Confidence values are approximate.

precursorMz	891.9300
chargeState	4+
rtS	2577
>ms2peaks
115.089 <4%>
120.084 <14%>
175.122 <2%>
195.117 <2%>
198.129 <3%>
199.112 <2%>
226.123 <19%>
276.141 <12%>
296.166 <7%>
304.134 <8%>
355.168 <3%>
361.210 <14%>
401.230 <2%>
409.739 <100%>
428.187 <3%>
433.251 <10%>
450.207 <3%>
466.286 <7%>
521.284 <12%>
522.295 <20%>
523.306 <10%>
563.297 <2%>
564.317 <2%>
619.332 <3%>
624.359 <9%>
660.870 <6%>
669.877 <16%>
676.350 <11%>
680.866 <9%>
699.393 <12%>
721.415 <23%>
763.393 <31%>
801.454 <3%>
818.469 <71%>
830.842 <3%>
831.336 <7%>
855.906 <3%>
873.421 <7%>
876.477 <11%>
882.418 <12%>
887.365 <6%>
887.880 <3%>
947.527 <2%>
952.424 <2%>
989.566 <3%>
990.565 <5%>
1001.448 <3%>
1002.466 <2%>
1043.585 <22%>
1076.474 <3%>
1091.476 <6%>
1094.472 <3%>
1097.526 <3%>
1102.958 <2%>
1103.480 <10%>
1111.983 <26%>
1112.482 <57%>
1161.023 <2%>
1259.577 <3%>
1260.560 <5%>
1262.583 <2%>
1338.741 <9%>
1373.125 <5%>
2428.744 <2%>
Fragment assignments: Imm-F 120.084, y1 175.122, y7++ 361.210, y8++ 409.739, y4 466.286, y10++ 522.295, y5 523.306, y6 624.359, y13-H2O++ 660.870, y13++ 669.877, y7 721.415, y8 818.469, y10 1043.585, y13 1338.741
Leading candidate: [+42.0106]-SSFQITSVTTDYEGPGSPGASDPPTPQPPTGPPPR
Reliability: 0.60
Alternative assignments: n/a

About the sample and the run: The sample was prepared from Homo sapiens. Protein cleavage by trypsin. Tandem mass spectra were obtained by HCD.